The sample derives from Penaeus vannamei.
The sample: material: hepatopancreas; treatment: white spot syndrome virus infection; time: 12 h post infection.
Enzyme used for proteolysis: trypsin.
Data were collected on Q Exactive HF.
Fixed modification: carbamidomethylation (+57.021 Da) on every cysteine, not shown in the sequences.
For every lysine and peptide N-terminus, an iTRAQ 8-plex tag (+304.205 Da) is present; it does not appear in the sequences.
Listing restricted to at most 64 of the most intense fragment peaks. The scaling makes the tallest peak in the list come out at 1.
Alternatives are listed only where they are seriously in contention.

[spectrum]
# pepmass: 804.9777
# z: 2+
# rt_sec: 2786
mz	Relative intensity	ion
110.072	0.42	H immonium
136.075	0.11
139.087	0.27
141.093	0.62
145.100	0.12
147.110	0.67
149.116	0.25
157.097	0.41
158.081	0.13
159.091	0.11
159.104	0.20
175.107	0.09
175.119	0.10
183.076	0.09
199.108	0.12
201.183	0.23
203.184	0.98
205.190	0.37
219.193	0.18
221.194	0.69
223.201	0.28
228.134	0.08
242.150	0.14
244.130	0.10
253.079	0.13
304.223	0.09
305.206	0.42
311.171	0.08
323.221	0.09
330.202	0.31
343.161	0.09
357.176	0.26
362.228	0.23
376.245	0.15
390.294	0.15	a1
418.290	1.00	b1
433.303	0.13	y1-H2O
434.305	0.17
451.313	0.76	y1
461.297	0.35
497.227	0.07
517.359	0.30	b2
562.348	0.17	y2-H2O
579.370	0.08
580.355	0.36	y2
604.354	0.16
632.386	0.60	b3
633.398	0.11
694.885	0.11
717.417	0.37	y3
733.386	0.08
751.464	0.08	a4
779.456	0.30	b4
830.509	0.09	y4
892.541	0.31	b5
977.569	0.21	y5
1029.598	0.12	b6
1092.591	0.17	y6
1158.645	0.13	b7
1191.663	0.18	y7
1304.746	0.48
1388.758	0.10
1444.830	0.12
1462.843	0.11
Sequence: LVDFLHEK
Certainty: firm
Modifications: only the fixed ones
Theoretical neutral mass: 1607.9497 Da
Precursor error: -5.5 ppm
Explained intensity: 37%
Backbone bonds with an ion: 7 of 7
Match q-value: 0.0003
Protein's organism: Penaeus vannamei
Neutral mass: 1607.941 Da
Stretches of unproven order: none